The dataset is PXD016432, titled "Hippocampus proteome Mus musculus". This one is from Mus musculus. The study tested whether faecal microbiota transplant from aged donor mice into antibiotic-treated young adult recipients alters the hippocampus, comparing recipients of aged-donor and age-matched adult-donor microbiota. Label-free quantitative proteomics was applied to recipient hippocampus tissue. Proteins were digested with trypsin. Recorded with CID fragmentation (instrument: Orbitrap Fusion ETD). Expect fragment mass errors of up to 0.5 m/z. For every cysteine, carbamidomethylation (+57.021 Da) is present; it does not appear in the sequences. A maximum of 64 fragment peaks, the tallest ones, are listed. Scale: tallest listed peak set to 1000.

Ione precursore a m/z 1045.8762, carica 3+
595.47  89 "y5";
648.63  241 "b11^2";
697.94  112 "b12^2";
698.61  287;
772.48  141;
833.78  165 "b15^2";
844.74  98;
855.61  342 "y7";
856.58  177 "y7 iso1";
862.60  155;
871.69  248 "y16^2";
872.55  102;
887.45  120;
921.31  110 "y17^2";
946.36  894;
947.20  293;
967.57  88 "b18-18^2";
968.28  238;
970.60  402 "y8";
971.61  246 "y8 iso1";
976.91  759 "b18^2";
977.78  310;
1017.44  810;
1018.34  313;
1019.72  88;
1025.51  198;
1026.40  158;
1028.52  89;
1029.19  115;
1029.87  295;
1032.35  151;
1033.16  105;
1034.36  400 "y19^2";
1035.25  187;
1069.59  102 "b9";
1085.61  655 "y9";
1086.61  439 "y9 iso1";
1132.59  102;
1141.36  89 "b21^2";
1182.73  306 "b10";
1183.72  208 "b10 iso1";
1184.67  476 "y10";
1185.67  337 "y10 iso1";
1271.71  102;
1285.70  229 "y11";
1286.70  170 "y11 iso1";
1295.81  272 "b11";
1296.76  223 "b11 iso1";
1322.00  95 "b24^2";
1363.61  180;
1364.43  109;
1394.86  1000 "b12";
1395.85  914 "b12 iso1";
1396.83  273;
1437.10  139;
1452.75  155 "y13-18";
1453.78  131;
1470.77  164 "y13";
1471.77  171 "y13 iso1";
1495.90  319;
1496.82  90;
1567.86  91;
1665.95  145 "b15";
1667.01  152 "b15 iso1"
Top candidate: NIILEEGK(+43.01)EILVGDVGQTVDDPYTTFVK
Confidence: 25%
Alternatives: something else (prob. 75%)